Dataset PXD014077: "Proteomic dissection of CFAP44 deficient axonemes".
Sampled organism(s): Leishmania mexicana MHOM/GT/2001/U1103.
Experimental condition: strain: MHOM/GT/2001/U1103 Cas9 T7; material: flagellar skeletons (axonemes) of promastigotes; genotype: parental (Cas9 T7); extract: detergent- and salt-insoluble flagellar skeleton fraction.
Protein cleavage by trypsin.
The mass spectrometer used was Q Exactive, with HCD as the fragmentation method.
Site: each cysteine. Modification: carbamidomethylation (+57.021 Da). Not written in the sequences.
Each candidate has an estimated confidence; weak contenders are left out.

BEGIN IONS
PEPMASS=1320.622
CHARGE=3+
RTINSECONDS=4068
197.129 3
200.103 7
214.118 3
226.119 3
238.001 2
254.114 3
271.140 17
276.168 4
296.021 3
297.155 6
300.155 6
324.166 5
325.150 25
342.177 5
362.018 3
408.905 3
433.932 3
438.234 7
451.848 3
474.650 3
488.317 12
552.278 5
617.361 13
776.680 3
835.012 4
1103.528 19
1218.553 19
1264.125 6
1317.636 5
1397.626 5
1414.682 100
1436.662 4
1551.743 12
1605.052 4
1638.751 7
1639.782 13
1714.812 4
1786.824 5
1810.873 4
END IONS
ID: QAAALDDFKESEEALDAAGIEFSHPVDENNEEVLTR, probable, 90%
Modifications: none | Molecular formula: C169H259N45O65 | Monoisotopic mass: 3958.8345 Da | Share of listed intensity explained: 78% | Measured neutral mass: 3958.844 Da | Order not shown by the fragments: Q1-A2, L5-F22, E28-E31, V33-L34, T35-R36
Fragment matches:
276.168	y2
488.317	y4
617.361	y5
1103.528	y9
552.278	y9^2+
1218.553	y10
1317.636	y11
1414.682	y12
1551.743	y13
1638.751	y14
200.103	b2
271.140	b3
342.177	b4
254.114	b3-NH3
324.166	b4-H2O
325.150	b4-NH3
438.234	b5-NH3
1786.824	b17-H2O
197.129	internal PV
214.118	internal AAA
300.155	internal ALD